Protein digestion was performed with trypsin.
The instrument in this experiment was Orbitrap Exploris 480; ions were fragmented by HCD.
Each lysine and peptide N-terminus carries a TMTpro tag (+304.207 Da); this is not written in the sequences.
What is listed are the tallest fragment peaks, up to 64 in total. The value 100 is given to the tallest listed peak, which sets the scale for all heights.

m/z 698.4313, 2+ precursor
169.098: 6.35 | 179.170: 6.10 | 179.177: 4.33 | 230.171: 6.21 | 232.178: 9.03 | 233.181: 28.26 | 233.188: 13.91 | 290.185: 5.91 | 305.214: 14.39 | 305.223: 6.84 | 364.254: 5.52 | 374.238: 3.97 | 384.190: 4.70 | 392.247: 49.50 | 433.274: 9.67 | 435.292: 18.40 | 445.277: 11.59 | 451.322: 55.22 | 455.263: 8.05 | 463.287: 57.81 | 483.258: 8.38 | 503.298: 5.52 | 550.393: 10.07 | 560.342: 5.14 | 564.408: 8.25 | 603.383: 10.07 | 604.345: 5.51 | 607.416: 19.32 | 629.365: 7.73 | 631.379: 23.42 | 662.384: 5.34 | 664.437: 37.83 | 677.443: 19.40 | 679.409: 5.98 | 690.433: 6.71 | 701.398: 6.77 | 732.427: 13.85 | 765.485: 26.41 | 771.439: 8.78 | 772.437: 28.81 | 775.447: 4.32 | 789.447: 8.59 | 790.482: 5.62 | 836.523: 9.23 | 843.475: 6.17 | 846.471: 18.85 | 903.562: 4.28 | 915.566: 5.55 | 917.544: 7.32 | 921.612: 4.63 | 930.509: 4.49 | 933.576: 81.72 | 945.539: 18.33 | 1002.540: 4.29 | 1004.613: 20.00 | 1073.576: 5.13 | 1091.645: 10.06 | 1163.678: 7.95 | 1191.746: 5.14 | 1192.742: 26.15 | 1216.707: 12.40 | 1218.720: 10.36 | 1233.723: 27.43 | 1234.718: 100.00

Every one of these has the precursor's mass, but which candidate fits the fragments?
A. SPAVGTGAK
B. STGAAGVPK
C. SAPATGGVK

SAPATGGVK, labeled C.

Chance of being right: 99%
Peak labels: 169.098 -> int. AP | 364.254 -> a1 | 374.238 -> y5-H2O++ | 384.190 -> int. PATGG | 392.247 -> b1 | 435.292 -> a2 | 445.277 -> b2-H2O | 451.322 -> y1 | 463.287 -> b2 | 483.258 -> int. PATGGV | 550.393 -> y2 | 560.342 -> b3 | 603.383 -> a4 | 607.416 -> y3 | 631.379 -> b4 | 664.437 -> y4 | 732.427 -> b5 | 765.485 -> y5 | 771.439 -> b6-H2O | 789.447 -> b6 | 836.523 -> y6 | 846.471 -> b7 | 915.566 -> y7-H2O | 917.544 -> a8 | 933.576 -> y7 | 945.539 -> b8 | 1004.613 -> y8